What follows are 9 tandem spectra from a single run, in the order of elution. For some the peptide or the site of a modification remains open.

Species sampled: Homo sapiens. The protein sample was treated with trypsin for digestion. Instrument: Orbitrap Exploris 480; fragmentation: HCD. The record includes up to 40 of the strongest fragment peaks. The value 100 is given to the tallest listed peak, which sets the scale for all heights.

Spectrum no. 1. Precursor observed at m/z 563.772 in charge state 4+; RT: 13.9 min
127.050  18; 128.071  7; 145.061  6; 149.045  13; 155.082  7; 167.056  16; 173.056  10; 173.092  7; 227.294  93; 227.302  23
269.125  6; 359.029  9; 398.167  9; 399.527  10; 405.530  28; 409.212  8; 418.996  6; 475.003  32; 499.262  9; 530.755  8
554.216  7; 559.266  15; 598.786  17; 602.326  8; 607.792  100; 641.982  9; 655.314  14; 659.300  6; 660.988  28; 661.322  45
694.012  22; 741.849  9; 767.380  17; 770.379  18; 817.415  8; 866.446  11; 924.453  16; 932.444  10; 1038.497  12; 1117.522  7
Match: GDVGIRGDPGNPGQDSQERGP(ox)K
Estimated probability: 70%
Next best: something else, 30%
Fragment ions:
- a2, 145.061
- PG internal, 155.082
- b2, 173.056
- PGN internal, 269.125
- PGQD internal, 398.167
- y11^3, 405.530
- y7^2, 409.212
- y9^2, 530.755
- y10^2, 559.266
- y11-H2O^2, 598.786
- y5, 602.326
- y11^2, 607.792
- y18^3, 641.982
- y19^3, 660.988
- y19^3 M+1, 661.322
- y20^3, 694.012
- y14^2, 741.849
- b8, 770.379
- y7, 817.415
- b10, 924.453
- y8, 932.444
- b11, 1038.497
- y10, 1117.522

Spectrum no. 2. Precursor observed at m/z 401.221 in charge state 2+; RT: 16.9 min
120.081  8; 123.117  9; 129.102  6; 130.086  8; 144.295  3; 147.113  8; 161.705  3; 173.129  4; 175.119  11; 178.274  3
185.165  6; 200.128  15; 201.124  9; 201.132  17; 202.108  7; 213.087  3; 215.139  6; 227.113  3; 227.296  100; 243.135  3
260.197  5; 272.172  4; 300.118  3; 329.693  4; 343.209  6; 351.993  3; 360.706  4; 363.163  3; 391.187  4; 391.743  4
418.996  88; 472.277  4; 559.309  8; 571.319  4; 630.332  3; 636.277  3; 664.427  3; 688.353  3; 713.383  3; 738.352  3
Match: LESPDIK
Estimated probability: 80%
Next best: something else, 20%
Fragment ions:
- y1-H2O, 129.102
- y1-NH3, 130.086
- y1, 147.113
- a2, 215.139
- b2, 243.135
- y2, 260.197
- y4, 472.277
- y5, 559.309
- y6, 688.353

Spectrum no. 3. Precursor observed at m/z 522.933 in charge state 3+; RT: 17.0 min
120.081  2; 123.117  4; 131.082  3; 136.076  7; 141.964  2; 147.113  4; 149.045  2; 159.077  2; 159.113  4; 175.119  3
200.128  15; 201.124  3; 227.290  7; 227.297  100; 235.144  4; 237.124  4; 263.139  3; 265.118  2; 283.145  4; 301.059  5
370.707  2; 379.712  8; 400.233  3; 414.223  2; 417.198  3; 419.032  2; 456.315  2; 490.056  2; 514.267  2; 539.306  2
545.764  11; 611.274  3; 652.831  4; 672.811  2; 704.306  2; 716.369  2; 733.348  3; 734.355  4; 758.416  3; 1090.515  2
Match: VYTLPPSREEM(ox)TK
Estimated probability: 40%
Next best: something else, 60%
Fragment ions:
- Imm-Y, 136.076
- y1, 147.113
- a2, 235.144
- b2, 263.139
- y9^2, 545.764
- y11^2, 652.831
- y12^2, 734.355
- b7, 758.416
- y9, 1090.515

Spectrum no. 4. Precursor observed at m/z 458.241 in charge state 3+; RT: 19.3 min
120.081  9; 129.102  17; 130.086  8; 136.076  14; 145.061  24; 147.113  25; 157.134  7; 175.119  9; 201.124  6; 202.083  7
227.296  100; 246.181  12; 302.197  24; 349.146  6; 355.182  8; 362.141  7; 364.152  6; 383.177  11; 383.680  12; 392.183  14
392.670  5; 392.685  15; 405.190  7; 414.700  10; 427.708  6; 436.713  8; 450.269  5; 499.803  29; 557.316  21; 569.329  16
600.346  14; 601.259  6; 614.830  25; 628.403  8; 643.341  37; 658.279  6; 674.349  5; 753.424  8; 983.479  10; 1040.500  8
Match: SGDDVRN(deam)PSVVVK
Estimated probability: 98%
Next best: -
Calculated monoisotopic mass: 1371.6994 Da; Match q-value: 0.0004
Fragment ions:
- y1-H2O, 129.102
- y1-NH3, 130.086
- b2, 145.061
- y1, 147.113
- y2, 246.181
- b7-H2O^2, 364.152
- y8^2, 450.269
- y9^2, 499.803
- y10^2, 557.316
- y11^2, 614.830
- y6, 628.403
- y12^2, 643.341

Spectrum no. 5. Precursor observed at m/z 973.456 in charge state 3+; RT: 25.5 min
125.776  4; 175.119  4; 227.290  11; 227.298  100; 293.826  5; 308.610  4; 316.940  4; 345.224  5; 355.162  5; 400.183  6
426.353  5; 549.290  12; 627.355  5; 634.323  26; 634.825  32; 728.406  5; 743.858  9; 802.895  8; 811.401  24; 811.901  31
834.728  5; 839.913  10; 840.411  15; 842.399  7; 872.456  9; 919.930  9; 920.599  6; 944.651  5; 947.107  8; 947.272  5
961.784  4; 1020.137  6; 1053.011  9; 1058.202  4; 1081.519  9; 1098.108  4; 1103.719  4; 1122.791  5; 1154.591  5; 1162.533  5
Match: GPTGSP(ox)GTSGPP(ox)GSAGPP(ox)GSP(ox)GPQGSTGPQGIR
Estimated probability: 30%
Next best: something else, 70%
Fragment ions:
- y1, 175.119
- y3, 345.224
- SGPP(ox) internal, 355.162
- b5, 400.183
- y11^2, 549.290
- y6, 627.355
- y13^2, 634.323
- y13^2 M+1, 634.825
- y7, 728.406
- y17^2, 811.401
- y17^2 M+1, 811.901
- y18^2, 839.913
- y18^2 M+1, 840.411
- y9, 872.456
- y12, 1154.591

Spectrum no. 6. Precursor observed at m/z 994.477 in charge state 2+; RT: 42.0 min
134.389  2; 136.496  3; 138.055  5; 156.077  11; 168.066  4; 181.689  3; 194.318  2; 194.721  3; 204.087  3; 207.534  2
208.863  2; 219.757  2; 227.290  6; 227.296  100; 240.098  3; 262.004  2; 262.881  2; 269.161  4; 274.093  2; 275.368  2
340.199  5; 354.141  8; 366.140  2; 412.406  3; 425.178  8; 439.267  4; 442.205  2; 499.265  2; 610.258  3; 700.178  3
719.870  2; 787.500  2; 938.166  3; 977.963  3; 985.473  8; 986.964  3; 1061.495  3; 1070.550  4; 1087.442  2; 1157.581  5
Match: QQNAQGGFSSTQDTVVALH
Estimated probability: 90%
Next best: -
Calculated monoisotopic mass: 1986.9395 Da; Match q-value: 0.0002
Fragment ions:
- y1, 156.077
- b2-NH3, 240.098
- y2, 269.161
- y3, 340.199
- b3-NH3, 354.141
- b4-NH3, 425.178
- y4, 439.267
- b4, 442.205
- b6-NH3, 610.258
- precursor-H2O^2, 985.473
- y10, 1070.550
- y11, 1157.581

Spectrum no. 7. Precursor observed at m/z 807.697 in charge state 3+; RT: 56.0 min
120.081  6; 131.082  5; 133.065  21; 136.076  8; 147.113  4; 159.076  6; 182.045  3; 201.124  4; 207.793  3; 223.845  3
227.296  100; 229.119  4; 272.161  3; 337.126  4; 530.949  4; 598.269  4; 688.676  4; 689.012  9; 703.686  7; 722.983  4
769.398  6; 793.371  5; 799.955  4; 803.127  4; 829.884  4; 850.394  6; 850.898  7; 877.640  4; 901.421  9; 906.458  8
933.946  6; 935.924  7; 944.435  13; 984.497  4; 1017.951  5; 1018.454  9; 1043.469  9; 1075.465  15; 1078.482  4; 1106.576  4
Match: SAIDM(ox)STNYNSDSLHFSNVFR
Estimated probability: 90%
Next best: -
Calculated monoisotopic mass: 2420.0703 Da; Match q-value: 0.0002
Fragment ions:
- Imm-F, 120.081
- a2, 131.082
- Imm-Y, 136.076
- b2, 159.076
- b3, 272.161
- y6, 769.398
- y13^2, 793.371
- y14^2, 850.394
- y14^2 M+1, 850.898
- y7, 906.458
- y16-NH3^2, 935.924
- y16^2, 944.435
- y17^2, 1017.951
- y17^2 M+1, 1018.454
- y18-CH4SO^2, 1043.469
- y18^2, 1075.465
- y9, 1106.576

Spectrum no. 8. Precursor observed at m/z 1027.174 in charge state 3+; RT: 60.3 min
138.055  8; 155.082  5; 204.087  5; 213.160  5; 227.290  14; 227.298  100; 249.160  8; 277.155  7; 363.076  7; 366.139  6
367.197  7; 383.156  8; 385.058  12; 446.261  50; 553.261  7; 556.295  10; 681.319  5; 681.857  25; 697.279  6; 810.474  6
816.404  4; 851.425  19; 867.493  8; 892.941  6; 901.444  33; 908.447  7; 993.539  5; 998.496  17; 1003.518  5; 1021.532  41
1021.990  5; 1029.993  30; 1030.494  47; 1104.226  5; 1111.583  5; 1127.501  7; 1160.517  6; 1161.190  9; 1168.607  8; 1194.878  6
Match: GIP(ox)GPVGEQGLP(ox)GSP(ox)GPDGPPGPM(ox)GPP(ox)GLP(ox)GLK
Estimated probability: 35%
Next best: something else, 65%
Fragment ions:
- P(ox)GPV internal, 367.197
- P(ox)GPD internal, 383.156
- P(ox)GPVGE internal, 553.261
- y11^2, 556.295
- y14^2, 681.857
- y8, 810.474
- y17^2, 816.404
- b9, 851.425
- y9, 867.493
- y19^2, 901.444
- b10, 908.447
- a11, 993.539
- b11-H2O, 1003.518
- b11, 1021.532
- y22^2, 1029.993
- y22^2 M+1, 1030.494
- y11, 1111.583
- y12, 1168.607

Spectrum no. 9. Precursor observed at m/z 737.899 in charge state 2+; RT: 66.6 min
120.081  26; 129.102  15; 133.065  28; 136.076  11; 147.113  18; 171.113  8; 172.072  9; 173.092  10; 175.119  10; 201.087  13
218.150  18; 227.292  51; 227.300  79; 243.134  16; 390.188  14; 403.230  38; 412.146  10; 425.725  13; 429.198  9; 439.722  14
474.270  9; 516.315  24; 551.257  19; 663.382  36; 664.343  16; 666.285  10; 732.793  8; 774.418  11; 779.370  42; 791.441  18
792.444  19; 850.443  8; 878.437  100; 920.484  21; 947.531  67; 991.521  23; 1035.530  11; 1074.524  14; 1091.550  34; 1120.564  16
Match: AELDVPIQSVFTR
Estimated probability: 60%
Next best: something else, 40%
Fragment ions:
- Imm-F, 120.081
- a2, 173.092
- y1, 175.119
- b2, 201.087
- b4, 429.198
- y8^2, 474.270
- y8, 947.531
- b10-NH3, 1035.530